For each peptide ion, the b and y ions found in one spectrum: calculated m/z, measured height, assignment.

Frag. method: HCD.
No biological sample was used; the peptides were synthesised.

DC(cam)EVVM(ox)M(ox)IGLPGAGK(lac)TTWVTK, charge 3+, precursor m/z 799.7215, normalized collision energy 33
(147.113 146) <y1>
(248.160 263) <y2>
(347.229 105) <y3>
(468.263 15) <y7++>
(533.308 122) <y4>
(609.330 999) <y11++>
(634.356 103) <y5>
(665.872 21) <y12++>
(735.404 202) <y6>
(935.520 63) <y7>
(992.541 247) <y8>
(1063.578 131) <y9>
(1067.421 41) <b9>
(1120.600 282) <y10>
(1217.652 899) <y11>
(1330.737 31) <y12>
(1387.758 68) <y13>
(1500.842 16) <y14>

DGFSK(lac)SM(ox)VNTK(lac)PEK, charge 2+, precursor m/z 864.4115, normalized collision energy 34
(147.113 206) <y1>
(173.056 30) <b2>
(276.155 121) <y2>
(320.124 93) <b3>
(373.208 999) <y3>
(407.156 69) <b4>
(561.279 33) <y9++>
(573.324 202) <y4>
(674.372 114) <y5>
(788.415 169) <y6>
(887.483 126) <y7>
(1034.519 115) <y8>
(1121.551 314) <y9>
(1321.667 85) <y10>
(1408.699 63) <y11>

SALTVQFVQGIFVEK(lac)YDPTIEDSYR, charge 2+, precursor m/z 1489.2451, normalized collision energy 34
(175.119 221) <y1>
(373.208 121) <b4>
(425.214 211) <y3>
(669.284 106) <y5>
(980.468 999) <y8>
(1095.495 161) <y9>
(1587.717 143) <y12>

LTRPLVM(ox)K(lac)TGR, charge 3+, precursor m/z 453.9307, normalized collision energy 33
(175.119 392) <y1>
(186.124 23) <b3++>
(215.139 53) <b2>
(232.140 213) <y2>
(291.192 28) <b5++>
(333.188 688) <y3>
(340.673 52) <y5++>
(340.726 34) <b6++>
(371.240 186) <b3>
(414.244 30) <b7++>
(468.293 69) <b4>
(495.276 70) <y8++>
(533.304 779) <y4>
(573.327 166) <y9++>
(581.377 999) <b5>
(623.850 524) <y10++>
(680.340 522) <y5>
(680.445 505) <b6>
(779.408 49) <y6>
(827.481 77) <b7>
(989.545 58) <y8>

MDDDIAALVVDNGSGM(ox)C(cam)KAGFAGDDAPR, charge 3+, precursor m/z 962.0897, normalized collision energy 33
(175.119 67) <y1>
(272.172 260) <y2>
(343.209 313) <y3>
(458.236 197) <y4>
(573.263 42) <y5>
(630.284 503) <y6>
(661.250 11) <b6>
(701.321 487) <y7>
(848.390 216) <y8>
(863.867 22) <y17++>
(905.411 999) <y9>
(921.381 10) <y18++>
(976.448 638) <y10>
(1158.535 10) <b11>
(1726.727 50) <y17>
(1841.754 14) <y18>

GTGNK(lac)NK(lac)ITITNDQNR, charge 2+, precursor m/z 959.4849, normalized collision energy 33
(159.076 22) <b2>
(175.119 86) <y1>
(289.162 32) <y2>
(330.141 47) <b4>
(417.220 206) <y3>
(530.257 124) <b5>
(532.247 72) <y4>
(644.300 37) <b6>
(646.290 134) <y5>
(747.338 530) <y6>
(844.416 55) <b7>
(860.422 230) <y7>
(957.500 28) <b8>
(961.470 999) <y8>
(1074.554 590) <y9>
(1274.670 229) <y10>
(1388.713 307) <y11>
(1588.829 27) <y12>

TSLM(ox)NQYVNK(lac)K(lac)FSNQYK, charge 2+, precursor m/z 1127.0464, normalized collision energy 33
(147.113 177) <y1>
(302.171 240) <b3>
(310.176 275) <y2>
(438.235 272) <y3>
(449.206 237) <b4>
(552.278 438) <y4>
(563.249 239) <b5>
(639.310 905) <y5>
(691.308 127) <b6>
(786.378 999) <y6>
(986.494 729) <y7>
(1186.610 337) <y8>
(1300.653 539) <y9>
(1399.722 359) <y10>
(1562.785 215) <y11>
(1690.844 142) <y12>
(1804.886 115) <y13>

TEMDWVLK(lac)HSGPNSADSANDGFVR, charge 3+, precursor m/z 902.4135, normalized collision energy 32
(175.119 391) <y1>
(231.098 999) <b2>
(274.187 31) <y2>
(362.138 97) <b3>
(421.256 22) <y3>
(433.212 23) <y8++>
(477.165 139) <b4>
(478.277 410) <y4>
(526.244 9) <y10++>
(569.760 26) <y11++>
(593.304 76) <y5>
(606.790 35) <b9++>
(663.244 78) <b5>
(678.816 98) <b11++>
(703.818 51) <y14++>
(707.347 129) <y6>
(727.343 13) <b12++>
(747.334 39) <y15++>
(762.313 49) <b6>
(778.384 177) <y7>
(784.364 6) <b13++>
(815.864 193) <y16++>
(827.880 28) <b14++>
(865.416 478) <y8>
(875.397 138) <b7>
(915.922 143) <y17++>
(972.464 239) <y18++>
(980.443 316) <y9>
(1021.998 257) <y19++>
(1051.480 166) <y10>
(1115.038 87) <y20++>
(1172.551 56) <y21++>
(1238.072 70) <y22++>
(1252.555 74) <y12>
(1349.608 5) <y13>
(1356.625 18) <b11>
(1406.630 186) <y14>
(1493.661 116) <y15>
(1630.720 4) <y16>
(1830.837 19) <y17>